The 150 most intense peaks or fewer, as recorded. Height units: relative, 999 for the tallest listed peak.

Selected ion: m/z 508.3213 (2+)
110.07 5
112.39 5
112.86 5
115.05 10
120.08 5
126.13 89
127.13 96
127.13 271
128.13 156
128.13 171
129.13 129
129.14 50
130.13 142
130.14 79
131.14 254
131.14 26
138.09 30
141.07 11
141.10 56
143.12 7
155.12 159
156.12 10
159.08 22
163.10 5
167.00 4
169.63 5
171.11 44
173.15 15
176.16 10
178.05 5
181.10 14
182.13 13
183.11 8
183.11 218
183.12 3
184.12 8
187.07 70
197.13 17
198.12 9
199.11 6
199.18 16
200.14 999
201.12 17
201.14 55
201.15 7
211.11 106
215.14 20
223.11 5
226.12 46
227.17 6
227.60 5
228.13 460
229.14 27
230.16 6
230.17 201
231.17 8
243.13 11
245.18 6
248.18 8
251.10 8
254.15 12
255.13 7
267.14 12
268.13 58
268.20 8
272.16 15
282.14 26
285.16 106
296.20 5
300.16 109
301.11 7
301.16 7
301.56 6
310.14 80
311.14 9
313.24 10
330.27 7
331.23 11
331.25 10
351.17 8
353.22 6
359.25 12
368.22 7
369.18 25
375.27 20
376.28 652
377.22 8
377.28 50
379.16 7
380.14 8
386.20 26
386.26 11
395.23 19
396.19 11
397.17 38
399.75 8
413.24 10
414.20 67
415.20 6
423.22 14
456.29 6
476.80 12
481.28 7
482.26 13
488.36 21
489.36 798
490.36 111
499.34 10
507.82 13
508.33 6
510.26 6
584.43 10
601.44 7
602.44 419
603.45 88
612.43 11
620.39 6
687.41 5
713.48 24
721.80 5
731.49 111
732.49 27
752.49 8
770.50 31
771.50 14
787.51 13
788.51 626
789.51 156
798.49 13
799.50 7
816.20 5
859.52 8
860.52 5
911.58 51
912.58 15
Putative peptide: NLGEILK(tmt) - almost certain, 98%
PTMs: a TMT 6/10/11-plex tag on K7
Precursor mass error: +0.4 ppm
Intensity explained: 84%
Backbone bonds with an ion: 5 of 6
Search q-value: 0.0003
Neutral mass: 1014.628 Da
Order not shown by the fragments: N1-L2
Interpreted peaks: tag reporter at 126.13, tag reporter at 127.13, tag reporter at 127.13, tag reporter at 128.13, tag reporter at 128.13, tag reporter at 129.13, tag reporter at 129.14, tag reporter at 130.13, tag reporter at 130.14, tag reporter at 131.14, tag reporter at 131.14, int. LG-CO at 143.12, int. GE-CO at 159.08, int. LG at 171.11, int. GE at 187.07, int. IL-CO at 199.18, a2 at 200.14, a2 isotope at 201.14, b2-NH3 at 211.11, int. EI-CO at 215.14, int. IL at 227.17, b2 at 228.13, b2 isotope at 229.14, cleaved tag at 230.17, cleaved tag isotope at 231.17, int. EI at 243.13, b3-H2O at 267.14, b3-NH3 at 268.13, int. LGE-H2O at 282.14, b3 at 285.16, int. LGE at 300.16, int. LGE isotope at 301.16, y1-NH3 at 359.25, y1 at 376.28, y1 isotope at 377.28, a4 at 386.20, b4-H2O at 396.19, b4-NH3 at 397.17, int. LGEI at 413.24, b4 at 414.20, b4 isotope at 415.20, y2 at 489.36, y2 isotope at 490.36, b5-NH3 at 510.26, y3-H2O at 584.43, y3 at 602.44, y3 isotope at 603.45, y4-H2O at 713.48, y4 at 731.49, y4 isotope at 732.49, y5-H2O at 770.50, y5-H2O isotope at 771.50, y5 at 788.51, y5 isotope at 789.51

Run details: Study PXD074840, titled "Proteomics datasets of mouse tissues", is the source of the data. organism=Mus musculus. Sample details: strain: C57BL/6N; sex: male and female mixed in TMT set. Cleavage enzyme: trypsin. These are HCD spectra acquired on Orbitrap Exploris 240.